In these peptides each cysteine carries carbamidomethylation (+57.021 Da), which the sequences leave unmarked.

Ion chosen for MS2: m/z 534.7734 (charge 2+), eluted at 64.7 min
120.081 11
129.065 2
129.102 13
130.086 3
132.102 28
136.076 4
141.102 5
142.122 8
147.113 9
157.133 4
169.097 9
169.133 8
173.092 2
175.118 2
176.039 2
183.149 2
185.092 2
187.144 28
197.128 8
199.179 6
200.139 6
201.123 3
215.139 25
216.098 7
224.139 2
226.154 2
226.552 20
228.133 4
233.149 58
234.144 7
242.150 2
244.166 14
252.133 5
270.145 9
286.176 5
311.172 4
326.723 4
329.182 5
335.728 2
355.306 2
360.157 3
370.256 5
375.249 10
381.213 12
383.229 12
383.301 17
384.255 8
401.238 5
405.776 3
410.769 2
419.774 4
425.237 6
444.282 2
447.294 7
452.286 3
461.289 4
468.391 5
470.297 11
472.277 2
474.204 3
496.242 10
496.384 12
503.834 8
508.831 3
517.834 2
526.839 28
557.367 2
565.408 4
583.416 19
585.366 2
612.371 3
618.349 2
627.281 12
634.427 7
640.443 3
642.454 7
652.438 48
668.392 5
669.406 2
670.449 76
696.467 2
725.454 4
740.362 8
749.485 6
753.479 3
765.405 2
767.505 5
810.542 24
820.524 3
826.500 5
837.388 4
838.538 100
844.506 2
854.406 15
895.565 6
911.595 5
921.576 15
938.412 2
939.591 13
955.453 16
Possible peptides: {"ITNLMDFSK": 0.99}
Modifications: none | Elemental formula: C47H77N11O15S | Calculated monoisotopic mass: 1067.5321 Da | Matched intensity: 20% | Backbone bonds with an ion: 8 of 8 | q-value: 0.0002 | Source protein: Response regulator (CBS1_04170, A0ABX5QRE2) | Position in protein: 317-325
Peaks accounted for: y1+ 147.11, y2+ 234.14, y3+ 381.21, y4+ 496.24, y5+ 627.28, y6+ 740.36, y7+ 854.41, y8+ 955.45, b2+ 215.14, b3+ 329.18, y1-H2O+ 129.10, y1-NH3+ 130.09, y7-NH3+ 837.39, b2-H2O+ 197.13, b3-H2O+ 311.17, b4-NH3+ 425.24, a2+ 187.14, imm. F 120.08

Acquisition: Sample: Fervidobacterium changbaicum. Sample conditions: strain: CBS-1; genome: CP026721. Digestion enzyme: trypsin. The experiment used Orbitrap Exploris 480 as its mass spectrometer.